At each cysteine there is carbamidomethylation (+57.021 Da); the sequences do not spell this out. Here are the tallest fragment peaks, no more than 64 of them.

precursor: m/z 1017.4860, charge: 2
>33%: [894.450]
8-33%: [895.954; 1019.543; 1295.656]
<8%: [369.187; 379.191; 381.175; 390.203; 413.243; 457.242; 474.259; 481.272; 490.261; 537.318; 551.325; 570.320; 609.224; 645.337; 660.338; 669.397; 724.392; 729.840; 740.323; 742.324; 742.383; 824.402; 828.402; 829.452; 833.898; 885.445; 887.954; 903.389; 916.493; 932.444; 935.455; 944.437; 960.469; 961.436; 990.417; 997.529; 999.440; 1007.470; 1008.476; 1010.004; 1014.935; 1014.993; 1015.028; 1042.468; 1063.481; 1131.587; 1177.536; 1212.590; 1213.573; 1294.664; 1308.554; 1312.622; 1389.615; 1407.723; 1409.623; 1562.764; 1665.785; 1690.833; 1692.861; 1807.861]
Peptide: DMPPGELYSQSAIYIAAAH - very high, 99%
Elemental formula: C91H136N22O29S | Calculated mass: 2032.9564 Da | Precursor error: +0.5 ppm | Explained intensity: 53% | Cleavages seen: 11 of 18 | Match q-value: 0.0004 | Termini: one end was not made by the enzyme
Annotated peaks:
369.187: y4
381.175: int. PPGE
609.224: b6-H2O
645.337: y6
740.323: b7
829.452: y8
885.445: y17-H2O^2+
894.450: y17^2+
903.389: b8
916.493: y9
990.417: b9
1008.476: p-H2O^2+
1131.587: y11
1294.664: y12
1389.615: b13
1407.723: y13
1665.785: b15
1690.833: y16
1807.861: b17

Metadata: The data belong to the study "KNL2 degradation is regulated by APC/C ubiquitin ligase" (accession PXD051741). Sample from Arabidopsis thaliana. Sample conditions: extract: IgG bead affinity purification, in-gel tryptic digest. Protease: trypsin. Tandem mass spectra were obtained on maXis.